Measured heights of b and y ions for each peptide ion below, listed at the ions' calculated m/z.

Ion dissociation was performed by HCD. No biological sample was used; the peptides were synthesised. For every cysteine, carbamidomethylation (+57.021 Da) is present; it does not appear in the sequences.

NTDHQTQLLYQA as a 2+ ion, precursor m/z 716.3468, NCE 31
938.433;1000 [b8] 1051.517;778 [b9] 825.349;569 [b7] 218.114;291 [y2] 469.720;193 [b8^2+] 596.242;183 [b5] 1214.580;168 [b10] 381.177;146 [y3] 697.290;136 [b6] 413.178;127 [b7^2+]
468.184;95 [b4] 526.262;40 [b9^2+] 216.098;18 [b2] 349.149;16 [b6^2+] 494.261;10 [y4]

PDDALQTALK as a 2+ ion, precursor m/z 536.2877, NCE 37
328.114;1000 [b3] 974.515;846 [y9] 432.282;671 [y4] 147.113;595 [y1] 213.087;575 [b2] 399.151;554 [b4] 859.488;465 [y8] 260.197;400 [y2] 673.424;347 [y6] 560.340;345 [y5]
331.234;345 [y3] 744.461;299 [y7] 512.235;265 [b5] 640.294;132 [b6] 741.341;43 [b7] 812.378;34 [b8]

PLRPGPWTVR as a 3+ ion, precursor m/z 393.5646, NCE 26
541.317;1000 [y9^2+] 484.775;248 [y8^2+] 375.235;204 [y3] 521.319;187 [b5] 561.314;136 [y4] 812.441;60 [y7] 309.690;56 [b6^2+] 175.119;55 [y1] 329.687;50 [y5^2+] 274.187;37 [y2]
406.724;34 [y7^2+] 367.245;31 [b3] 261.163;31 [b5^2+] 402.729;30 [b7^2+] 184.126;22 [b3^2+] 658.367;17 [y5] 453.253;15 [b8^2+] 715.389;15 [y6] 211.144;14 [b2] 804.452;8 [b7]
232.653;6 [b4^2+] 188.121;4 [y3^2+] 618.372;4 [b6] 905.499;3 [b8] 464.298;2 [b4] 502.787;2 [b9^2+]

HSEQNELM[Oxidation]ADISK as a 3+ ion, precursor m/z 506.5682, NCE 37
680.328;1000 [y6] 725.285;922 [b6] 596.242;911 [b5] 234.145;872 [y2] 225.098;846 [b2] 533.293;821 [y5] 482.199;716 [b4] 147.113;561 [y1] 347.229;421 [y3] 354.141;372 [b3]
462.256;324 [y4] 793.412;301 [y7] 363.146;86 [b6^2+] 838.369;75 [b7]

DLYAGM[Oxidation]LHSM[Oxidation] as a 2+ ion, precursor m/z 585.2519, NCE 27
778.322;1000 [y7] 707.285;974 [y6] 471.196;592 [y8^2+] 229.118;568 [b2] 941.386;508 [y8] 392.182;359 [b3] 390.144;155 [y3] 503.228;110 [y4] 463.219;65 [b4] 650.264;58 [y5]
253.085;49 [y2] 166.053;36 [y1] 389.665;33 [y7^2+] 354.146;19 [y6^2+] 527.738;17 [y9^2+] 520.240;14 [b5] 667.276;11 [b6] 1004.451;6 [b9] 917.419;6 [b8] 325.635;3 [y5^2+]

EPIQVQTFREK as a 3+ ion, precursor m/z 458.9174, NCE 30
680.373;1000 [y5] 808.431;841 [y6] 454.253;774 [y7^2+] 518.283;737 [y8^2+] 574.825;613 [y9^2+] 907.500;489 [y7] 404.719;381 [y6^2+] 579.325;310 [y4] 147.113;301 [y1] 340.690;167 [y5^2+]
432.257;161 [y3] 1035.558;38 [y8] 290.166;36 [y4^2+] 623.351;36 [y10^2+]

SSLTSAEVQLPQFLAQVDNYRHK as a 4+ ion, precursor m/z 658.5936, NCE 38
808.421;1000 [y13^2+] 1130.570;528 [y9] 832.406;483 [y6] 717.379;427 [y5] 931.474;342 [y7] 1059.533;321 [y8] 695.865;318 [y11^2+] 676.315;299 [b7] 1390.723;279 [y11] 1243.654;241 [y10]
175.071;204 [b2] 284.172;199 [y2] 539.283;192 [y13^3+] 565.789;174 [y9^2+] 622.331;168 [y10^2+] 759.894;159 [y12^2+] 147.113;132 [y1] 440.273;130 [y3] 864.963;126 [y14^2+] 775.383;125 [b8]
547.272;112 [b6] 603.336;103 [y4] 288.155;93 [b3] 359.193;89 [y5^2+] 466.241;63 [y7^2+] 1615.834;59 [y13] 302.172;55 [y4^2+] 1518.781;53 [y12] 903.442;49 [b9] 476.235;40 [b5]
719.380;38 [y18^3+]